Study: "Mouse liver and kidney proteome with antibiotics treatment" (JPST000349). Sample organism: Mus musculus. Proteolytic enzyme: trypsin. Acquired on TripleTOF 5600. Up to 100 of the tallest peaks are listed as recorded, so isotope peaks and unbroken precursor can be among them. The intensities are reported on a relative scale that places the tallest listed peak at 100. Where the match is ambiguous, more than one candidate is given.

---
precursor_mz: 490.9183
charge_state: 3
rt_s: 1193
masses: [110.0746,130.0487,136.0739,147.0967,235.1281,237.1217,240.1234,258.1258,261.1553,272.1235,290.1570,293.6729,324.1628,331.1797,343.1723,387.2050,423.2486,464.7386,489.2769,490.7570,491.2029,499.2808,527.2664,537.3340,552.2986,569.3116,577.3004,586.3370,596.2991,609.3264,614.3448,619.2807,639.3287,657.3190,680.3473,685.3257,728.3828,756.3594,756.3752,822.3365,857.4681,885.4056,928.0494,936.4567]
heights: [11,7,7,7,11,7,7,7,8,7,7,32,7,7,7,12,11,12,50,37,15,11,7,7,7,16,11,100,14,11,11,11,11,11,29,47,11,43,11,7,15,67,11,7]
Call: DSRPASAAEPGGSLR (0.90)
Molecular formula: C59H99N21O23
Precursor mass error: +7.3 ppm
Backbone bonds with an ion: 6 of 14
From protein: Phospholipid transfer protein C2CD2L (C2cd2l, Q80X80)
Location: 47-61
Observed mass: 1469.733 Da
Fragment ions:
272.1235	internal AAE
293.6729	y6++
331.1797	a3
343.1723	b7++
489.2769	y5
527.2664	b5
569.3116	y6-NH3
586.3370	y6
685.3257	b7
756.3594	b8
857.4681	y9
885.4056	b9